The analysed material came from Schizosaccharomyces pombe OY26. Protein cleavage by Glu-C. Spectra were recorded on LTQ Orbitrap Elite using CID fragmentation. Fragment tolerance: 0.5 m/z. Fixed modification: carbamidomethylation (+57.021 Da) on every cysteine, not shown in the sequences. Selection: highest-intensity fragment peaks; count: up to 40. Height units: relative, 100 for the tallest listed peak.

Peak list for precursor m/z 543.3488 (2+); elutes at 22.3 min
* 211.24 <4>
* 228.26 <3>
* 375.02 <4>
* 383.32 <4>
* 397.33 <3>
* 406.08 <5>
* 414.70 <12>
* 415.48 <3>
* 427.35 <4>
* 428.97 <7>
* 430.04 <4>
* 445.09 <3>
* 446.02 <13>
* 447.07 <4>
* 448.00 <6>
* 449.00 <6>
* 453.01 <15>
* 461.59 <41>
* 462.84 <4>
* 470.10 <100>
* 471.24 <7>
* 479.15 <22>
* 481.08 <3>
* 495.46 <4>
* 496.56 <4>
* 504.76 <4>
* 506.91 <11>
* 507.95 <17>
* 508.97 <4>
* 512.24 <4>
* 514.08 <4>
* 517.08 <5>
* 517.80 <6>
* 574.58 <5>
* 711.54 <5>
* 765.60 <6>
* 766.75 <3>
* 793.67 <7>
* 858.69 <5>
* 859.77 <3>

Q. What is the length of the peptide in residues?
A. Residue count: 9.

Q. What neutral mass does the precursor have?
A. 1084.683 Da, which is the difference m/z − 1.00728 multiplied by 2.

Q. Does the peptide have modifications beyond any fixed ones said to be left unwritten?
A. No, none.

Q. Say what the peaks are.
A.
m/z 446.02: y4
m/z 858.69: y7 +KRK
m/z 507.95: y8^2+ +R
m/z 228.26: b2 +AR
m/z 512.24: b4 +KR
m/z 470.10: b8^2+
m/z 211.24: b2-NH3
m/z 495.46: b4-NH3
m/z 793.67: b7-NH3
m/z 447.07: y4 isotope
m/z 859.77: y7 isotope

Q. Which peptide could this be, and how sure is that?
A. ARKRKGLKE
Match probability: 99%

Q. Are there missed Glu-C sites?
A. Zero.

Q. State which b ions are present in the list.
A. b2, b4 and b8.